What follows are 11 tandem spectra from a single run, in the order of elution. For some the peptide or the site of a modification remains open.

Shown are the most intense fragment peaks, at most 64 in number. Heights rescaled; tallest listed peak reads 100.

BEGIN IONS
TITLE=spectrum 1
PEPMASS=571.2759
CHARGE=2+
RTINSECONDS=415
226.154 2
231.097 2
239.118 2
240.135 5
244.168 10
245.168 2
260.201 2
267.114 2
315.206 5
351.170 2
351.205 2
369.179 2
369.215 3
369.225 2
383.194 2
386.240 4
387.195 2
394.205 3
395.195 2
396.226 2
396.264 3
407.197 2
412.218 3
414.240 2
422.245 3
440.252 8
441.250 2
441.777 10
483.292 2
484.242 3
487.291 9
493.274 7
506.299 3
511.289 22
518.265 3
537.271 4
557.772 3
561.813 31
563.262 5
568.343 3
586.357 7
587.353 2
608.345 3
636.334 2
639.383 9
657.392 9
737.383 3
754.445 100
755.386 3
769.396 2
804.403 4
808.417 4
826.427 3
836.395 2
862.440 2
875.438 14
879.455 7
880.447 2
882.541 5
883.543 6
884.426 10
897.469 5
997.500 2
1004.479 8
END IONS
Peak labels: [(563.262, "y4"), (804.403, "y6"), (875.438, "y7"), (1004.479, "y8"), (267.114, "b2"), (836.395, "b7"), (239.118, "a2")]
Top candidate: HEAQIQEMR
Est. probability: 75%
Could also be: none

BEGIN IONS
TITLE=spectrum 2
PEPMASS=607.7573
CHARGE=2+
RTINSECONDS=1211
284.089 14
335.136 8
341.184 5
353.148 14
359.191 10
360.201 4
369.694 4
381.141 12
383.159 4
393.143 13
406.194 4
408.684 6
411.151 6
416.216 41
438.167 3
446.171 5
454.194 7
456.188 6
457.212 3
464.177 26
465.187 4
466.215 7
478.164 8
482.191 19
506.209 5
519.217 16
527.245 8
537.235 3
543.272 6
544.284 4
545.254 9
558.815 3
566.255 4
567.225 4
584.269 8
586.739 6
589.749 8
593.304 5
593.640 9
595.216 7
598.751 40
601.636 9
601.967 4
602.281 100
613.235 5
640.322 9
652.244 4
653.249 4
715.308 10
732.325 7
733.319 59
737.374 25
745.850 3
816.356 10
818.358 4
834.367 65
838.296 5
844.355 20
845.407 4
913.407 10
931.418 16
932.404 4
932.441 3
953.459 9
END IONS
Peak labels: [(359.191, "y3"), (416.216, "y4"), (545.254, "y5"), (602.281, "y6"), (733.319, "y7"), (834.367, "y8"), (931.418, "y9"), (466.215, "y9^2"), (284.089, "b3"), (381.141, "b4"), (482.191, "b5"), (613.235, "b6"), (341.184, "y3-H2O"), (527.245, "y5-H2O"), (584.269, "y6-H2O"), (715.308, "y7-H2O"), (816.356, "y8-H2O"), (408.684, "y8-H2O^2"), (913.407, "y9-H2O"), (457.212, "y9-H2O^2"), (464.177, "b5-H2O"), (595.216, "b6-H2O"), (652.244, "b7-H2O"), (838.296, "b9-H2O"), (353.148, "a4"), (454.194, "a5"), (598.751, "precursor-H2O^2"), (411.151, "int(D(-h2o)DPT)")]
Top candidate: AD(-h2o)DPTMGEGPDK
Est. probability: 45%
Could also be: ADD(-h2o)PTMGEGPDK (45%)
Same sequence; the site is what is uncertain.

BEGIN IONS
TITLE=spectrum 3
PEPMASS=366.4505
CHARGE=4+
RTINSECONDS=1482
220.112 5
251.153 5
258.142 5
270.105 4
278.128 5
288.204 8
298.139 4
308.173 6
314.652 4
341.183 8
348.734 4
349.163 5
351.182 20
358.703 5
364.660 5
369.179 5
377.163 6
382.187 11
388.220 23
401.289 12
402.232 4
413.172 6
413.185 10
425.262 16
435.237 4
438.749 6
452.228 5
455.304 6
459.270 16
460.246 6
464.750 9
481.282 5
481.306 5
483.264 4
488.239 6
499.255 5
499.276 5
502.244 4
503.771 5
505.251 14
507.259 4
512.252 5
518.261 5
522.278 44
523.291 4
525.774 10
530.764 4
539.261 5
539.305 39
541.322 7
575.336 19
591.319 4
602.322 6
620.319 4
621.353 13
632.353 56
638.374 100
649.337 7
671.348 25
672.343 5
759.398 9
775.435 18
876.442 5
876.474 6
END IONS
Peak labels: [(288.204, "y2"), (425.262, "y3"), (539.305, "y4"), (638.374, "y5"), (775.435, "y6"), (388.220, "y6^2"), (876.474, "y7"), (438.749, "y7^2"), (525.774, "y9^2"), (522.278, "y4-NH3"), (621.353, "y5-NH3"), (602.322, "y11-NH3^2"), (251.153, "int(HL)"), (452.228, "int(THVN)"), (488.239, "int(HVNH)")]
Top candidate: LEGISSTHVNHLR
Est. probability: 99%
Could also be: none

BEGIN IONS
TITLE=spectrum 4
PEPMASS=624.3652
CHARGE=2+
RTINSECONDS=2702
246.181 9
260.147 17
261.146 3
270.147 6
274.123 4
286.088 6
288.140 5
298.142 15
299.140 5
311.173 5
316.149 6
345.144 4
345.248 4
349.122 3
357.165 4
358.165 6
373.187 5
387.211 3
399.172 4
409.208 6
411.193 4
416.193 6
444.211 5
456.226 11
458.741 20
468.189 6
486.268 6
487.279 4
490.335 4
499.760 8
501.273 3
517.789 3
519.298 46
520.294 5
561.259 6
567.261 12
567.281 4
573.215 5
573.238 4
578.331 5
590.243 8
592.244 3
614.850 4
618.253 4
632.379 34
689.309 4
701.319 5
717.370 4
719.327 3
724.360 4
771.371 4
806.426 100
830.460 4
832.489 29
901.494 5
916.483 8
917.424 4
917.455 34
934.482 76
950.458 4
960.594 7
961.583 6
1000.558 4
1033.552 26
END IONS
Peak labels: [(832.489, "y8"), (960.594, "y9"), (288.140, "b2"), (830.460, "b7"), (901.494, "b8"), (1000.558, "b9"), (260.147, "a2")]
Top candidate: C(pam)IKPLFGAVTK
Est. probability: 55%
Could also be: none

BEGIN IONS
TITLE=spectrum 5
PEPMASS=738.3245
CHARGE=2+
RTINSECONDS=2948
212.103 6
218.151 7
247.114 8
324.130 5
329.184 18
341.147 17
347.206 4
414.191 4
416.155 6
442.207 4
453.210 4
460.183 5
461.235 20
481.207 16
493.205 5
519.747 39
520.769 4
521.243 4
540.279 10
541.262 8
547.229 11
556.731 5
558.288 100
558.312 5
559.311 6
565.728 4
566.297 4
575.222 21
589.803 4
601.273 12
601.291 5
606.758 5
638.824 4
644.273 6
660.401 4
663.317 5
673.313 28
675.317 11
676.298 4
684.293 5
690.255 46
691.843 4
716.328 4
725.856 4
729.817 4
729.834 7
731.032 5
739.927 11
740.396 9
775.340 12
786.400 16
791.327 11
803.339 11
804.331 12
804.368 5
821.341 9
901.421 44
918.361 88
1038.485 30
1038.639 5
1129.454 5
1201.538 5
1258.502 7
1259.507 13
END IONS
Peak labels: none
Top candidate: not identified

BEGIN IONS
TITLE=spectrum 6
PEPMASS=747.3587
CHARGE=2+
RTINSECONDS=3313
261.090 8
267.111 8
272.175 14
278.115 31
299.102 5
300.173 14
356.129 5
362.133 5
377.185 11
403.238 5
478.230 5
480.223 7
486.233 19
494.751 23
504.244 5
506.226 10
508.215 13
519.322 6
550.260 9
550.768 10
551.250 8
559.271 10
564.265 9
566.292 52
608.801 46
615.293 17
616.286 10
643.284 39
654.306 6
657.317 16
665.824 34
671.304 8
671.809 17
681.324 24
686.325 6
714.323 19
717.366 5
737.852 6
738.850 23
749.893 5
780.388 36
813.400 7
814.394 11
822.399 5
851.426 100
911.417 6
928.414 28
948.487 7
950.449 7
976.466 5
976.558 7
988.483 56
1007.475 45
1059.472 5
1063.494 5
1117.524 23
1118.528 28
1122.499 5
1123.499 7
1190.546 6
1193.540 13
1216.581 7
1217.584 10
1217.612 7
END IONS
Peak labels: [(566.292, "y4"), (681.324, "y5"), (780.388, "y6"), (851.426, "y7"), (988.483, "y8"), (494.751, "y8^2"), (1117.524, "y9"), (559.271, "y9^2"), (1216.581, "y10"), (608.801, "y10^2"), (665.824, "y11^2"), (278.115, "b2"), (377.185, "b3"), (506.226, "b4"), (643.284, "b5"), (714.323, "b6"), (813.400, "b7"), (928.414, "b8"), (1190.546, "b10"), (486.233, "y8-NH3^2"), (550.260, "y9-H2O^2"), (657.317, "y11-NH3^2"), (261.090, "b2-NH3"), (478.230, "a4"), (615.293, "a5"), (686.325, "a6"), (738.850, "precursor-NH3^2"), (267.111, "int(EH)"), (480.223, "int(NVEH)"), (1118.528, "y9 13C"), (1217.584, "y10 13C")]
Top candidate: YNVEHAVDYVER
Est. probability: 99%
Could also be: none

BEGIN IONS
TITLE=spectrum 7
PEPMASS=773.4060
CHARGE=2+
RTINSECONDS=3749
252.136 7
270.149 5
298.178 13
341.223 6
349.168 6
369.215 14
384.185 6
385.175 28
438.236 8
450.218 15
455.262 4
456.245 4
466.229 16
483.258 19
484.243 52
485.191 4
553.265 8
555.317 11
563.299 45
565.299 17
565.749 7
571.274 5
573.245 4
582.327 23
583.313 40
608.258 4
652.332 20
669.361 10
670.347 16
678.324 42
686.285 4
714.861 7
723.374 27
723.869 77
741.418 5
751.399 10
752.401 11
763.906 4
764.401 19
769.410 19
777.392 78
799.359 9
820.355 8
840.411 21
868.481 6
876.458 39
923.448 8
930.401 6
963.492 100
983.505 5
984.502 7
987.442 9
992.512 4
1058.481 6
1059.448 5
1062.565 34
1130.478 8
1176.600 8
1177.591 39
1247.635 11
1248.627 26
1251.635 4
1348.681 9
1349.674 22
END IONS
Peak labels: [(349.168, "y2"), (450.218, "y3"), (563.299, "y4"), (678.324, "y5"), (777.392, "y6"), (876.458, "y7"), (963.492, "y8"), (1062.565, "y9"), (1177.591, "y10"), (1248.627, "y11"), (1349.674, "y12"), (723.869, "y13^2"), (298.178, "b3"), (369.215, "b4"), (484.243, "b5"), (583.313, "b6"), (670.347, "b7"), (769.410, "b8"), (868.481, "b9"), (983.505, "b10"), (714.861, "y13-H2O^2"), (466.229, "b5-H2O"), (565.299, "b6-H2O"), (652.332, "b7-H2O"), (751.399, "b8-H2O"), (456.245, "a5"), (555.317, "a6"), (741.418, "a8"), (764.401, "precursor-H2O^2"), (385.175, "int(PTAN(deam))"), (571.274, "int(PTAN(deam)VS)")]
Top candidate: VPTAN(deam)VSVVDLTC(pam)R
Est. probability: 99%
Could also be: none

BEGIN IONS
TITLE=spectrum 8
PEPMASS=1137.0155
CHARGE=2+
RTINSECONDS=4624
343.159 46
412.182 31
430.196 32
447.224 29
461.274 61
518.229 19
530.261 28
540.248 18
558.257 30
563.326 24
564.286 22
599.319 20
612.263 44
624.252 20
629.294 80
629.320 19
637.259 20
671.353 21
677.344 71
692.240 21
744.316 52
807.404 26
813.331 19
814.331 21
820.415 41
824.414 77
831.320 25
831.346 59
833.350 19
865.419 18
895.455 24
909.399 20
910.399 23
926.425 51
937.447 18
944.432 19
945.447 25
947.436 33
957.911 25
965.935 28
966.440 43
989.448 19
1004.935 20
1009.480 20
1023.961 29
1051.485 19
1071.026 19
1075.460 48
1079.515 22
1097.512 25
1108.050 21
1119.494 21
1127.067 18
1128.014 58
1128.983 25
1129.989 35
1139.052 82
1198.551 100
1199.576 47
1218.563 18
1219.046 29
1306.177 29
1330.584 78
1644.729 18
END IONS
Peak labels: [(461.274, "y4"), (677.344, "y6"), (824.414, "y7"), (895.455, "y8"), (1097.512, "y10"), (1198.551, "y11"), (1644.729, "y15"), (965.935, "y18^2"), (1079.515, "y20^2"), (343.159, "b3"), (430.196, "b4"), (558.257, "b5"), (629.294, "b6"), (744.316, "b7"), (831.346, "b8"), (944.432, "b9"), (1075.460, "b10"), (807.404, "y7-NH3"), (412.182, "b4-H2O"), (540.248, "b5-H2O"), (612.263, "b6-NH3"), (813.331, "b8-H2O"), (814.331, "b8-NH3"), (926.425, "b9-H2O"), (530.261, "a5"), (1128.014, "precursor-H2O^2"), (966.440, "y18^2 13C")]
Top candidate: DLNSQADSLMTS(fo)SAFDTSQVK
Est. probability: 45%
Could also be: DLNSQADSLMTSS(fo)AFDTSQVK (45%)
Same sequence; the site is what is uncertain.

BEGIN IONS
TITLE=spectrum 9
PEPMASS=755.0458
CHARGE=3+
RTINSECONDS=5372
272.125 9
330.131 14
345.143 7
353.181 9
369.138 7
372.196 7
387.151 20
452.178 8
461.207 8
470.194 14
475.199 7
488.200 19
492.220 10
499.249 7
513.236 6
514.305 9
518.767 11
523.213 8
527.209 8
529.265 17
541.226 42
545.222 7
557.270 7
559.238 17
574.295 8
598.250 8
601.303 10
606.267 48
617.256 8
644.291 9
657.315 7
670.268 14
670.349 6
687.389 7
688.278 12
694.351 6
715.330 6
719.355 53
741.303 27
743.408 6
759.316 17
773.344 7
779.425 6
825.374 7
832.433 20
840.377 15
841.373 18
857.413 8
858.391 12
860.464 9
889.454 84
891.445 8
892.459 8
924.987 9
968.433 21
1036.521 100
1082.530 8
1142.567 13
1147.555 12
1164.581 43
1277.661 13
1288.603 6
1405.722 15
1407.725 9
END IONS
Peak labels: [(492.220, "y4"), (606.267, "y5"), (719.355, "y6"), (832.433, "y7"), (889.454, "y8"), (1036.521, "y9"), (518.767, "y9^2"), (1164.581, "y10"), (1277.661, "y11"), (1405.722, "y12"), (559.238, "b6"), (688.278, "b7"), (759.316, "b8"), (858.391, "b9"), (475.199, "y4-NH3"), (1147.555, "y10-NH3"), (470.194, "b5-H2O"), (541.226, "b6-H2O"), (670.268, "b7-H2O"), (741.303, "b8-H2O"), (840.377, "b9-H2O"), (841.373, "b9-NH3"), (968.433, "b10-H2O"), (272.125, "int(AEA)")]
Top candidate: (carb)-TANGTAEAVQIQFGLINC(pam)GNK
Est. probability: 60%
Could also be: none

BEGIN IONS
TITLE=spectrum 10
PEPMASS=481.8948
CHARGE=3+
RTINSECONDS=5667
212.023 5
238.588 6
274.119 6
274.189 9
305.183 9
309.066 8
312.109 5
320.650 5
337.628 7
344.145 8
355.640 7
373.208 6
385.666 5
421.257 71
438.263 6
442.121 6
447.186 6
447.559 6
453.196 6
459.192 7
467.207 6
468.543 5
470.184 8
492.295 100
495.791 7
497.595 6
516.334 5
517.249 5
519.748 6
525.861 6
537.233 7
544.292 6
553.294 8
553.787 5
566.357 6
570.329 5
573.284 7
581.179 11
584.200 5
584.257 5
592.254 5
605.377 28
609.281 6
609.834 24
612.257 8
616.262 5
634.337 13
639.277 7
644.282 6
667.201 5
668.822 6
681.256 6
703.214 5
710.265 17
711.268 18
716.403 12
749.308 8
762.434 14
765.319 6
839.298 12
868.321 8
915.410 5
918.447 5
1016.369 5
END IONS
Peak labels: [(274.189, "y2"), (421.257, "y3"), (492.295, "y4"), (605.377, "y5"), (710.265, "b6"), (839.298, "b7"), (716.403, "y6-H2O")]
Top candidate: VESLLDELAFVR and an iron(III) ion in place of three protons (+52.911 Da), position not fixed by the fragments
Est. probability: 40%
Could also be: none

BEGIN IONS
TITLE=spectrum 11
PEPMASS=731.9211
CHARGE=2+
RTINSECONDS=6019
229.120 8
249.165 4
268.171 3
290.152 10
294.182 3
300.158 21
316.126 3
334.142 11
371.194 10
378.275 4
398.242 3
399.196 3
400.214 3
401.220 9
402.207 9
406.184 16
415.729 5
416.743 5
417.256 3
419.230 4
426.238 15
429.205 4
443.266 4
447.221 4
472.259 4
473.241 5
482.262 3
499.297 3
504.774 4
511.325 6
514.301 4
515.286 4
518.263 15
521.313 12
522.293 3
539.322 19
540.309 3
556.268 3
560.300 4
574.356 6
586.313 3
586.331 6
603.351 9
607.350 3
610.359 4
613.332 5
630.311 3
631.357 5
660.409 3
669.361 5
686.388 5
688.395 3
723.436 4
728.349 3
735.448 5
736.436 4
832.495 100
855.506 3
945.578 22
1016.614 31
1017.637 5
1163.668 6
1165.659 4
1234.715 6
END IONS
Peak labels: [(294.182, "y2"), (521.313, "y4"), (735.448, "y6"), (832.495, "y7"), (416.743, "y7^2"), (945.578, "y8"), (1016.614, "y9"), (1163.668, "y10"), (1234.715, "y11"), (229.120, "b2"), (300.158, "b3"), (447.221, "b4"), (518.263, "b5"), (631.357, "b6"), (429.205, "b4-H2O"), (613.332, "b6-H2O"), (419.230, "a4"), (603.351, "a6"), (290.152, "int(AFA)"), (334.142, "int(DAF)"), (426.238, "int(PLTN)"), (539.322, "int(PLTNL)"), (686.388, "int(PLTNLF)")]
Top candidate: LDAFALPLTNLFK
Est. probability: 99%
Could also be: none

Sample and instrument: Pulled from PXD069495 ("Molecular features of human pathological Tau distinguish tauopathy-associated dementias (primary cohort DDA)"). Species of origin: Homo sapiens. Sample conditions: material: cerebral cortex; clinical group: Alzheimer disease; extract: sarkosyl-insoluble fraction. Protease: trypsin. Recorded on timsTOF Pro.